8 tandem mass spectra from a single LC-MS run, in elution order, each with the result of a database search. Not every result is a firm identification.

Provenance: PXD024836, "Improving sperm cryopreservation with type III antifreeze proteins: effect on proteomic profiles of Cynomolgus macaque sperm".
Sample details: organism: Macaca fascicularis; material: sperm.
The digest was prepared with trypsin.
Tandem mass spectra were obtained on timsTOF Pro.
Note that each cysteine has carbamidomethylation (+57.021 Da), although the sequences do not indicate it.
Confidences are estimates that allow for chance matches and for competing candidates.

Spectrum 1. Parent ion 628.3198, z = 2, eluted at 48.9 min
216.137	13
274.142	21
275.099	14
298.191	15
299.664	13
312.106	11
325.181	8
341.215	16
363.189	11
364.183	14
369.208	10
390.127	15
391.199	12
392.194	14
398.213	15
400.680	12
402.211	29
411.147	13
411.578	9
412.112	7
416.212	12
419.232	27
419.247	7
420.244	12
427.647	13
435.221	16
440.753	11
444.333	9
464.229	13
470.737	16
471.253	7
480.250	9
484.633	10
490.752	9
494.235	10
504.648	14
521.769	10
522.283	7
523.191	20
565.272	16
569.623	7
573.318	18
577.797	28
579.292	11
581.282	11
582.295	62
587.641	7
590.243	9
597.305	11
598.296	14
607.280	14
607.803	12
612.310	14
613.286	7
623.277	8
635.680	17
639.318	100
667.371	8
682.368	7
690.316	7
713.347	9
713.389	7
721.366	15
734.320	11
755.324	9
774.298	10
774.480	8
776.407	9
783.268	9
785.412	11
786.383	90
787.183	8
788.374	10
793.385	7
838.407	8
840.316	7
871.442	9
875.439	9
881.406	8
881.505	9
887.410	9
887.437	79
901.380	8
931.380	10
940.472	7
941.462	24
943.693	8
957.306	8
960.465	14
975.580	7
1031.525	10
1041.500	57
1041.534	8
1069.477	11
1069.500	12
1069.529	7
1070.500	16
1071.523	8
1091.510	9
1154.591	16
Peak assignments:
m/z 341.215: a4
m/z 369.208: b4
m/z 402.211: y3-NH3
m/z 419.232: y3
m/z 435.221: y7-H2O++
m/z 470.737: y8-H2O++
m/z 565.272: y4-NH3
m/z 577.797: y10++
m/z 582.295: y4
m/z 639.318: y5
m/z 786.383: y6
m/z 887.437: y7
m/z 940.472: y8-H2O
m/z 941.462: y8-NH3
m/z 1041.500: y9
m/z 1154.591: y10
Top candidate: TIT(-18.01)ATFGYPFR (confidence 0.80); anything else (confidence 0.20)

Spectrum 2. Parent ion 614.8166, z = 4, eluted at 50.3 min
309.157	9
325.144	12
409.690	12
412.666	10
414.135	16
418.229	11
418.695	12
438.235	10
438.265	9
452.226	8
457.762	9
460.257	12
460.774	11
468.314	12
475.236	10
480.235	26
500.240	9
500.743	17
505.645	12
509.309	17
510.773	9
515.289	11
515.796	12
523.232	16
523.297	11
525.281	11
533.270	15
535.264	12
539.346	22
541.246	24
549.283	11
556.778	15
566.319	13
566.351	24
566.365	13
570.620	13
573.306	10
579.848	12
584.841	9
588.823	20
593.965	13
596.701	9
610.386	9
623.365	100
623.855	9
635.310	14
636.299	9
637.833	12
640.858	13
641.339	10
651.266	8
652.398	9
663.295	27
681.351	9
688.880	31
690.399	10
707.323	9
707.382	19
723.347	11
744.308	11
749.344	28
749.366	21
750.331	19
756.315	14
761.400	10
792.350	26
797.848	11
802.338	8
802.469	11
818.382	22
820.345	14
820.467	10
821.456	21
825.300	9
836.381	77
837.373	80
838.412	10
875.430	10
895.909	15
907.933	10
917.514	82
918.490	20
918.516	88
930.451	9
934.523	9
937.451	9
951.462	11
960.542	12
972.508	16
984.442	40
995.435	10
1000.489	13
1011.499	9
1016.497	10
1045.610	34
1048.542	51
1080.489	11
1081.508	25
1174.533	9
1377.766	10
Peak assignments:
m/z 309.157: y5-H2O++
m/z 409.690: y7-H2O++
m/z 418.695: y7++
m/z 509.309: b10++
m/z 539.346: b5
m/z 610.386: b6
m/z 623.365: b12++
m/z 635.310: y5
m/z 688.880: b13++
m/z 749.344: y6
m/z 818.382: y7-H2O
m/z 836.381: y7
m/z 837.373: y15-NH3++
m/z 1080.489: y9
Top candidate: SLKPLARPPGLDMPFSNT(-18.01)TEFR (confidence 0.15); SLKPLARPPGLDMPFSNTT(-18.01)EFR (confidence 0.15); SLKPLARPPGLDMPFSNTTE(-18.01)FR (confidence 0.05); anything else (confidence 0.65)
These differ only in where the modification sits.

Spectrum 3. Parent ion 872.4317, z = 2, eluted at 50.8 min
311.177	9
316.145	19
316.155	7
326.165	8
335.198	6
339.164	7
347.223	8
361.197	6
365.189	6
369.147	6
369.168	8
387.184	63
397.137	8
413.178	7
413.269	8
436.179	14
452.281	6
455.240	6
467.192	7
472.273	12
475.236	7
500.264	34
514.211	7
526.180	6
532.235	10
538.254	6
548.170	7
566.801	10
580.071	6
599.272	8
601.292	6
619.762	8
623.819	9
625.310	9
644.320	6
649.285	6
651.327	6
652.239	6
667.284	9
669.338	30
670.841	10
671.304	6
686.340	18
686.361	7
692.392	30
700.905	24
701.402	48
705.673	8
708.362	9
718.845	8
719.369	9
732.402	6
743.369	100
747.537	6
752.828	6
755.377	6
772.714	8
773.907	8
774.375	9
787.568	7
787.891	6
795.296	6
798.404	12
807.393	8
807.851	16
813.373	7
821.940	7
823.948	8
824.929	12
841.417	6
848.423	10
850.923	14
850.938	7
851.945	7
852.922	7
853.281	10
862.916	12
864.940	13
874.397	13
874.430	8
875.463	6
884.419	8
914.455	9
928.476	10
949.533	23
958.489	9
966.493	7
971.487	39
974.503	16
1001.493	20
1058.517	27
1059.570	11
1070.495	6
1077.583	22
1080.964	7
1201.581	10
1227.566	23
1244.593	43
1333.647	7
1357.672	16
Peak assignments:
m/z 316.145: b3
m/z 369.168: b4-H2O
m/z 387.184: b4
m/z 436.179: y3
m/z 472.273: a5
m/z 500.264: b5
m/z 532.235: y4-NH3
m/z 686.340: b6
m/z 743.369: y6
m/z 914.455: y7
m/z 971.487: y8
m/z 1001.493: b9
m/z 1058.517: y9
m/z 1227.566: y10-NH3
m/z 1244.593: y10
m/z 1357.672: y11
Top candidate: DTVAIWSGK(+43.01)PPLCEK (confidence 0.90)
Mods: carbamylation on K9 | Formula: C77H122N20O24S | Monoisotopic mass: 1742.8662 Da | Mass error: -9.9 ppm | Share of listed intensity explained: 36%

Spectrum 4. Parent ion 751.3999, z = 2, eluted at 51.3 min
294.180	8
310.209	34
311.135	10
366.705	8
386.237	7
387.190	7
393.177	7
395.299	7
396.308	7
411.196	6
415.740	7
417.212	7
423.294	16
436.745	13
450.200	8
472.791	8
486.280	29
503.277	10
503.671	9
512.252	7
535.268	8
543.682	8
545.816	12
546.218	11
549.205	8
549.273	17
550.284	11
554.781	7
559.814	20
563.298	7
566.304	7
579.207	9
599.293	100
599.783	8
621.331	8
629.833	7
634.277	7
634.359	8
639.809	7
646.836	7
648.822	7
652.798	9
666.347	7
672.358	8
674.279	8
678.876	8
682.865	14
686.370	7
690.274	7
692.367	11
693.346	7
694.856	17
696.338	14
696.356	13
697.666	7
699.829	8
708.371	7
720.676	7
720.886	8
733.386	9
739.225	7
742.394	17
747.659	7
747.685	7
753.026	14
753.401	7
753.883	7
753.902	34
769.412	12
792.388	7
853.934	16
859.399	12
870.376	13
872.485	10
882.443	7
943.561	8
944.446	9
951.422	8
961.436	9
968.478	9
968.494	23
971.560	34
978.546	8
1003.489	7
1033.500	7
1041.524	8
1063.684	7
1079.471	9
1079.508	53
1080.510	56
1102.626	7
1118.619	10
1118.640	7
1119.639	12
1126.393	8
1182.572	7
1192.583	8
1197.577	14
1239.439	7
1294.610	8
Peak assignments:
m/z 310.209: b3
m/z 395.299: a4
m/z 423.294: b4
m/z 436.745: b9++
m/z 486.280: b10++
m/z 549.273: int(PGSHAV)
m/z 559.814: b11++
m/z 682.865: b13-H2O++
m/z 694.856: y13++
m/z 742.394: parent-H2O++
m/z 872.485: b9
m/z 943.561: a10
m/z 971.560: b10
m/z 1079.508: y10
m/z 1080.510: y10 iso1
m/z 1118.640: b11
m/z 1192.583: y11
Top candidate: LPVIPGSHAVFYTT (confidence 0.70); anything else (confidence 0.30)

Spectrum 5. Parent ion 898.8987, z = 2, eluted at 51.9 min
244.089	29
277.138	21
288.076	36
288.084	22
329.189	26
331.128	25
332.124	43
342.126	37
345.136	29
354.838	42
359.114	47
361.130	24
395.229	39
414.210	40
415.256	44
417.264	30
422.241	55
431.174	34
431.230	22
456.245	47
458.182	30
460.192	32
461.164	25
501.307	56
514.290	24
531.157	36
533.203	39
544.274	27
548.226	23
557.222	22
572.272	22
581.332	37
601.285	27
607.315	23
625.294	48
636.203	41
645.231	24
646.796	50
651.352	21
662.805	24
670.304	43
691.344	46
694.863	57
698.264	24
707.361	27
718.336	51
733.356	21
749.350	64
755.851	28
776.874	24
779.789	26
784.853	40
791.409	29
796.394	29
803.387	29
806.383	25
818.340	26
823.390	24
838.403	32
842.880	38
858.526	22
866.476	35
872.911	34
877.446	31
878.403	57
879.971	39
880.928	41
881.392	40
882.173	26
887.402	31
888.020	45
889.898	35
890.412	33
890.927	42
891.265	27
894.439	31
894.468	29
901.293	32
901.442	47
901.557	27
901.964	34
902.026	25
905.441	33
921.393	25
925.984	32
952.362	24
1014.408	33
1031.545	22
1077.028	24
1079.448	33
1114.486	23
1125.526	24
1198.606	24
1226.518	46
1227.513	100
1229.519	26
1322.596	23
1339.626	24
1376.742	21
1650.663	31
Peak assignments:
m/z 288.084: b3
m/z 359.114: b4
m/z 395.229: y3
m/z 458.182: b5
m/z 670.304: y11++
m/z 718.336: b7
m/z 889.898: parent-H2O++
m/z 1079.448: y9
m/z 1226.518: y10
m/z 1322.596: y11-NH3
m/z 1339.626: y11
m/z 1650.663: b15
Top candidate: DGDAVLFSDESEHFTK (confidence 0.40); anything else (confidence 0.60)

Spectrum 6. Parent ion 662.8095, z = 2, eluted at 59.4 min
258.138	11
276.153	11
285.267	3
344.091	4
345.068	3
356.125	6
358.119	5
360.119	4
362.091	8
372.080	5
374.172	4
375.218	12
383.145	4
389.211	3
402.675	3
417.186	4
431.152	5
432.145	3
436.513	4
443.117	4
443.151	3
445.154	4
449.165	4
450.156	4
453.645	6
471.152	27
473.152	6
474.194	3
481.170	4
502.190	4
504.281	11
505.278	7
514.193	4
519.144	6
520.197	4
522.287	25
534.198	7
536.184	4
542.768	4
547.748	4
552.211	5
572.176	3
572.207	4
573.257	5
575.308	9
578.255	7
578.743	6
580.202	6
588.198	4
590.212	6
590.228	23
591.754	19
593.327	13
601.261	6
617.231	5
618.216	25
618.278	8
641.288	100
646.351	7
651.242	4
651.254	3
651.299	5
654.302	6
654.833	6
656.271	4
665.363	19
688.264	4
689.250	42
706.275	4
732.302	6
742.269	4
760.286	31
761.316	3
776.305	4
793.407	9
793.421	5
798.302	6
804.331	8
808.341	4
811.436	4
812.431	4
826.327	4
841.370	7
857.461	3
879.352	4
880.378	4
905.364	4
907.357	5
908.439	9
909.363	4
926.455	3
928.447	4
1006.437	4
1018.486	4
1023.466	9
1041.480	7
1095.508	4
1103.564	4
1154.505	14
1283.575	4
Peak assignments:
m/z 258.138: y2-H2O
m/z 276.153: y2
m/z 375.218: y3
m/z 504.281: y4-H2O
m/z 514.193: b5
m/z 522.287: y4
m/z 575.308: y5-H2O
m/z 593.327: y5
m/z 618.278: y11-H2O++
m/z 646.351: y6-H2O
m/z 654.302: parent-NH3++
m/z 732.302: b7
m/z 793.421: y7-H2O
m/z 811.436: y7
m/z 908.439: y8-H2O
m/z 926.455: y8
m/z 1006.437: y9-NH3
m/z 1023.466: y9
m/z 1154.505: y10
Top candidate: AVMD(-18.01)DFAAFVEK (confidence 0.40); AVMDD(-18.01)FAAFVEK (confidence 0.30); anything else (confidence 0.30)
These differ only in where the modification sits.

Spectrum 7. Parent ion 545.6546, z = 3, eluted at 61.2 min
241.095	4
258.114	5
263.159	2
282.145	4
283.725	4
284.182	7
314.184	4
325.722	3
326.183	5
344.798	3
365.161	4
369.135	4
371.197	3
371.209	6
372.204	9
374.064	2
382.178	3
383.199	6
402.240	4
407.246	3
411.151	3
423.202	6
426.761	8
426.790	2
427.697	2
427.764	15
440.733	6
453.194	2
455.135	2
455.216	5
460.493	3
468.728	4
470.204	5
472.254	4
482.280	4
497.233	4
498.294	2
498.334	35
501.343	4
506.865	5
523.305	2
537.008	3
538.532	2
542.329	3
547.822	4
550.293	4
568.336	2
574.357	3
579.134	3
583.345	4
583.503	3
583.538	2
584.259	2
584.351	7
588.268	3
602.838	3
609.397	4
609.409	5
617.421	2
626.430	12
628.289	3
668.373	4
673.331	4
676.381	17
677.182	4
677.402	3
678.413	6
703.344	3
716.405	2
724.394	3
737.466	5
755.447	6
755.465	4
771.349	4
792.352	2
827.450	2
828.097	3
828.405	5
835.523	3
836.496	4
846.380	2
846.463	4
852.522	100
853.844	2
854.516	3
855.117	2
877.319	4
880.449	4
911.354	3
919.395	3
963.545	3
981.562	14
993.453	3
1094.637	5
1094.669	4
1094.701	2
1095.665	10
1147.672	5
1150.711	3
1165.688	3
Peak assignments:
m/z 426.761: y7++
m/z 482.280: y8-H2O++
m/z 498.334: y4
m/z 523.305: b5-H2O
m/z 547.822: y9++
m/z 583.345: y10++
m/z 609.409: y5-NH3
m/z 626.430: y5
m/z 676.381: y11++
m/z 678.413: int(PEKPLL)
m/z 737.466: y6-H2O
m/z 755.465: y6
m/z 852.522: y7
m/z 963.545: y8-H2O
m/z 981.562: y8
m/z 1094.637: y9
m/z 1147.672: y10-H2O
m/z 1165.688: y10
Top candidate: GLLWALEPEKPLLR (confidence 0.99)
Mods: none | Formula: C78H127N19O19 | Monoisotopic mass: 1633.9556 Da | Mass error: -8.3 ppm | Share of listed intensity explained: 43%

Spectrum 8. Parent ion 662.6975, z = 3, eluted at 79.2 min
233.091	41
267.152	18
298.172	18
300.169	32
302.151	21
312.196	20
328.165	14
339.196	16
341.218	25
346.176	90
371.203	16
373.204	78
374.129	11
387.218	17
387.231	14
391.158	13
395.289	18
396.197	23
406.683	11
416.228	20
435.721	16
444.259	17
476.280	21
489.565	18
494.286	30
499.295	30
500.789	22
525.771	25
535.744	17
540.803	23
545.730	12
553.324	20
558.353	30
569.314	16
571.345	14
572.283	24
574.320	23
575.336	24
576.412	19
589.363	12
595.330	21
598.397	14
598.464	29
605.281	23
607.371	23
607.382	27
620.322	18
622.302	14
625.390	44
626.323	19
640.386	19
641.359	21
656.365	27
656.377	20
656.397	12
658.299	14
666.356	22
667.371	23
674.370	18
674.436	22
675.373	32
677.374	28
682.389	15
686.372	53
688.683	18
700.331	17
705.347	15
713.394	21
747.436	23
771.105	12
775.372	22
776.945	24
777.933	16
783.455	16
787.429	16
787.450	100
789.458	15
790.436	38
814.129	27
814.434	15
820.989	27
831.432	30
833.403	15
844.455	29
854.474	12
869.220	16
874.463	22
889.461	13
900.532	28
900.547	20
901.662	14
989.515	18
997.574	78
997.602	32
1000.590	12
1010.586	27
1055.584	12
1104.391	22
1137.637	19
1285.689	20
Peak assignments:
m/z 233.091: b2
m/z 298.172: int(SLP)
m/z 328.165: b3-H2O
m/z 346.176: b3
m/z 373.204: y3
m/z 499.295: y9++
m/z 540.803: y10-H2O++
m/z 569.314: y11-H2O++
m/z 625.390: int(PLLTSL)
m/z 656.365: y6-H2O
m/z 666.356: b7-H2O
m/z 674.370: y6
m/z 776.945: y15-NH3++
m/z 787.450: y7
m/z 831.432: b8
m/z 900.547: y8
m/z 989.515: b10
m/z 997.602: y9
m/z 1137.637: y11-H2O
m/z 1285.689: y12-NH3
Top candidate: MTIAPGLFGTPLLTSLPEK (confidence 0.90)
Mods: none | Formula: C92H152N20O26S | Monoisotopic mass: 1985.0907 Da | Mass error: -10.1 ppm | Share of listed intensity explained: 29%